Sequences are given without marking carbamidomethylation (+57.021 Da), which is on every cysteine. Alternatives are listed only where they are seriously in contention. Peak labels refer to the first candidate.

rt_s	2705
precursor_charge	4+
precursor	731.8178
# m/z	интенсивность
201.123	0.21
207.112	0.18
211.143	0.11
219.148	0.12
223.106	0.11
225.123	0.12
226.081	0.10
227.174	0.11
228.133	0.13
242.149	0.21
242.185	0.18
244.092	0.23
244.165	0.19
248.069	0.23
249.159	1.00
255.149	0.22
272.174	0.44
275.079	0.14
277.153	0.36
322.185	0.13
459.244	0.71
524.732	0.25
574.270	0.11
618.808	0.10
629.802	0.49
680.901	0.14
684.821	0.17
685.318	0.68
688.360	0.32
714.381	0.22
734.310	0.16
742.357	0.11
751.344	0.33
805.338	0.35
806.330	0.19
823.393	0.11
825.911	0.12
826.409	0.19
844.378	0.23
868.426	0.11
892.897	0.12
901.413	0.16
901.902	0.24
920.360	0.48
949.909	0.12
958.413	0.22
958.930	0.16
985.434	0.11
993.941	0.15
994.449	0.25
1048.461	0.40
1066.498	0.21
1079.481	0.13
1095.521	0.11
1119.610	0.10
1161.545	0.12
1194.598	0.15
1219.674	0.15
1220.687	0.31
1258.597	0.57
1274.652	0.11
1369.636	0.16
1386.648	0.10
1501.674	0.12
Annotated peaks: y2 (322.185), y3 (459.244), y4 (574.270), y5 (734.310), y6 (805.338), y7 (920.360), y8 (1048.461), y8++ (524.732), y9 (1161.545), y10 (1258.597), y10++ (629.802), y11 (1386.648), y12 (1501.674), y12++ (751.344), y13++ (844.378), y14++ (901.413), y15++ (958.413), y16++ (993.941), y18++ (1079.481), b2 (277.153), y11-NH3 (1369.636), y11-H2O++ (684.821), y11-NH3++ (685.318), y14-NH3++ (892.897), y15-NH3++ (949.909), y16-NH3++ (985.434), a2 (249.159), int. PI (211.143), int. NE-H2O (226.081), int. IK (242.185), int. NE (244.092), int. SC (248.069), int. CN (275.079), y16++ isotope (994.449)
Candidate: IYSCNEGNANNWDQPIKDACDHFR - 99%
Chemical formula: C123H178N38O42S2; Calculated monoisotopic mass: 2923.2402 Da; Precursor mass error: +0.6 ppm; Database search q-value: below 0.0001; Protein match: fructose-bisphosphatase (PTTT1_LOCUS35814, A0A8J9X667); Species: Phaeodactylum tricornutum; Observed mass: 2923.242 Da; Order not fixed by the main ion series: I1-Y2, S3-E6, G7-N8, F23-R24

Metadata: The origin of the sample is Phaeodactylum tricornutum. Sample conditions: material: cells. Digestion of the proteins employed trypsin. Data were collected on Q Exactive Plus.